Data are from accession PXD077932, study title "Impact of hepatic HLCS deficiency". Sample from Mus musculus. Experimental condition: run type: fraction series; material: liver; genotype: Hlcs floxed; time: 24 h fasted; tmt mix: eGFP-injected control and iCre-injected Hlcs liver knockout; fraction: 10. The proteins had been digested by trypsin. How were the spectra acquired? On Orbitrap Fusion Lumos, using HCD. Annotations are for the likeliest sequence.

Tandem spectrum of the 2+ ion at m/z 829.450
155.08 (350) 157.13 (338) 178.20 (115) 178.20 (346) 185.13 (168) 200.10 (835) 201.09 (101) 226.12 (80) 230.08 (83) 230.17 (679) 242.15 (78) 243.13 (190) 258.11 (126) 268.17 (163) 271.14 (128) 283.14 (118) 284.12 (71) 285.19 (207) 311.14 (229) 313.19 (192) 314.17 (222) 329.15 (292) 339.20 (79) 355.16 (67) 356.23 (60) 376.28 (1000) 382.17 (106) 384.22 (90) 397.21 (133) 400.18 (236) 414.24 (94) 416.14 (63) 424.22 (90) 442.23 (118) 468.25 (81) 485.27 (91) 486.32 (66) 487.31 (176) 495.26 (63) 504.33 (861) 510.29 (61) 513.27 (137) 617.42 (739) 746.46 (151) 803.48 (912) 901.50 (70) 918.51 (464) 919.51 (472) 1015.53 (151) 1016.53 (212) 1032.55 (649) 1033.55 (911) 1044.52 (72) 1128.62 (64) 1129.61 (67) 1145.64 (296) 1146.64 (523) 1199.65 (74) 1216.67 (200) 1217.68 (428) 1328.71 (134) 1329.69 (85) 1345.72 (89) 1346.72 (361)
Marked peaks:
- 157.13: int(AI-CO)
- 185.13: int(AI)
- 200.10: b(3)
- 201.09: int(EA)
- 230.08: int(ND)
- 230.17: cleaved tag
- 242.15: int(LQ)
- 243.13: int(IE)
- 285.19: a(4)
- 313.19: b(4)
- 314.17: int(AIE)
- 376.28: y(1)
- 400.18: int(LNDG)
- 414.24: a(5)
- 416.14: int(NDGE)
- 424.22: b(5)-H2O
- 442.23: b(5)
- 485.27: a(6)
- 486.32: y(2)-H2O
- 487.31: y(2)-NH3
- 495.26: b(6)-H2O
- 504.33: y(2)
- 513.27: b(6)
- 617.42: y(3)
- 746.46: y(4)
- 803.48: y(5)
- 918.51: y(6)
- 919.51: y(6) iso1
- 1015.53: y(7)-NH3
- 1032.55: y(7)
- 1128.62: y(8)-NH3
- 1145.64: y(8)
- 1199.65: y(9)-NH3
- 1216.67: y(9)
- 1345.72: y(10)
Candidates:
#1 GAAIEALNDGELQK(tmt) (99%)
Explained intensity: 65%; Backbone bonds with an ion: 11 of 13; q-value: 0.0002; Source protein: Hsc70-interacting protein (St13, Q99L47); Position in protein: 118-131; Taxon: Mus musculus; Measured neutral mass: 1656.885 Da; Order not fixed by the main ion series: G1-A3